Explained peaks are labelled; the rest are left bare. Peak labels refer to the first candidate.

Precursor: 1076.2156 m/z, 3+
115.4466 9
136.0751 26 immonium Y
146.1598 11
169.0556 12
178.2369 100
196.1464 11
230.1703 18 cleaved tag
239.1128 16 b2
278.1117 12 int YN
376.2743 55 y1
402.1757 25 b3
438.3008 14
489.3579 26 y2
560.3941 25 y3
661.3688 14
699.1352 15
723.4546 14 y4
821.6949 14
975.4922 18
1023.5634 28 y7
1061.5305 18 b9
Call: THYIVGYNLPSYEYLYNLGDQYALK(+229.16)
Match probability: 0.90
Modifications: a TMT 6/10/11-plex tag on K25
Chemical formula: C150[13C]4H221N32[15N]O43
Calculated mass: 3225.6226 Da
Intensity explained: 55%
Cleavages seen: 8 of 24
Source protein: Dolichyl-diphosphooligosaccharide--protein glycosyltransferase subunit 1 (RPN1, A0ABI7X044)
Residues: 328-352
Order not shown by the fragments: T1-H2, I4-L9, P10-L18, G19-Q21

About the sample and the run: The biological material was derived from Felis catus. Experimental condition: material: kidney cortex. Protease used: trypsin. The instrument was Orbitrap Fusion Lumos.